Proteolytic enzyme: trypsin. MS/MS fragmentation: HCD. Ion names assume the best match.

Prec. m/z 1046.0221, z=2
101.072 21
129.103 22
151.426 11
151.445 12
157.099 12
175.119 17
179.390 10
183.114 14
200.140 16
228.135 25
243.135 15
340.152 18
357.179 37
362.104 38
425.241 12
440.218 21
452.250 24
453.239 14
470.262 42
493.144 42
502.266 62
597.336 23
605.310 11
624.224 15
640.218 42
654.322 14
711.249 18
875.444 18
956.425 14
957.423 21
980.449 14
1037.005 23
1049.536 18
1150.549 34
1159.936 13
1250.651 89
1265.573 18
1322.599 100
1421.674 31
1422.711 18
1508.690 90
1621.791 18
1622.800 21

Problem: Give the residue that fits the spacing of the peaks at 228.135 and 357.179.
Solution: A difference of 129.044 is observed; it matches glutamate (E), residue mass 129.043.

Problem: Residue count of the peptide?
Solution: A total of 19 residues.

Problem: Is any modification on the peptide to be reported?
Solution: The answer is no.

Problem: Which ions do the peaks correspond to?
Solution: 101.072 -> a1+, 129.103 -> VG-CO internal, 157.099 -> VG internal, 175.119 -> y1+, 200.140 -> a2+, 228.135 -> b2+, 243.135 -> EL internal, 340.152 -> b3-NH3+, 357.179 -> b3+, 452.250 -> b4-H2O+, 453.239 -> b4-NH3+, 470.262 -> b4+, 502.266 -> y4+, 875.444 -> y7+, 1037.005 -> p-H2O++, 1150.549 -> y10+, 1265.573 -> y11+, 1322.599 -> y12+, 1421.674 -> y13+, 1508.690 -> y14+, 1621.791 -> y15+, 1622.800 -> y15+ iso1

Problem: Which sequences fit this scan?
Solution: QVELISVGDTSSLMEPETR [very strong]

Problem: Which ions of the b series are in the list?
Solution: b2, b3 and b4.

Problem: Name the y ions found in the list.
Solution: y1, y4, y7, y10, y11, y12, y13, y14 and y15.

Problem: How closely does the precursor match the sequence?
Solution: A theoretical m/z of 1046.0174 puts the error at +4.5 ppm.